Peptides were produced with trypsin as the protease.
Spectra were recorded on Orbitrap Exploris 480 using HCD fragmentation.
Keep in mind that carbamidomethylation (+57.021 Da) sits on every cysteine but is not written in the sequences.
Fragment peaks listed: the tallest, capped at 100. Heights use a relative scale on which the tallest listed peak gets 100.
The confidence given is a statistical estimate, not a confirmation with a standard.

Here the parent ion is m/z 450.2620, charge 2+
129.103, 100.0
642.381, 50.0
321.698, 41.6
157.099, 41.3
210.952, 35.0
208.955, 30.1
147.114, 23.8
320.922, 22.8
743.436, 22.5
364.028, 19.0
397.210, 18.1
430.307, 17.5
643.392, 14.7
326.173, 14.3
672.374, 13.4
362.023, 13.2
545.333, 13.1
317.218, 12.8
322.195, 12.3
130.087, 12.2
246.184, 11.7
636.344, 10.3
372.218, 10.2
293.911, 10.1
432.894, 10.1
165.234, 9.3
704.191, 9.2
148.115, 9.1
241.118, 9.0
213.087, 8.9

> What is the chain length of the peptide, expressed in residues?
The peptide has 9 residues.

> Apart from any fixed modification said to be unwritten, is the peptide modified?
No, none.

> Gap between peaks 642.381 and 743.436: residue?
It works out to 101.055, which fits threonine (T) (residue mass 101.048).

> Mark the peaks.
147.114 is y(1) +K | 246.184 is y(2) +V | 317.218 is y(3) +A | 430.307 is y(4) +I | 545.333 is y(5) +D | 642.381 is y(6) +P | 321.698 is y(6)^2 | 743.436 is y(7) +T | 372.218 is y(7)^2 | 157.099 is b(2) +GV | 130.087 is y(1)-NH3 | 636.344 is b(7)-H2O | 129.103 is a(2) | 213.087 is int PD | 326.173 is int PDI | 397.210 is int PDIA

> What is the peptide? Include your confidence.
GVTPDIAVK [very strong, 99%]

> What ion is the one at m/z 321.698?
The ion y(6)^2 accounts for m/z 321.698: the last 6 residues (PDIAVK), charge 2+.

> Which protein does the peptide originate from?
Small ribosomal subunit protein uS7cz/uS7cy (rps7-A, P61841), residues 68 to 76; it is shared, with other genes numbering 1.

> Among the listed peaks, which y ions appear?
y1, y2, y3, y4, y5, y6 and y7.

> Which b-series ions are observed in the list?
b2.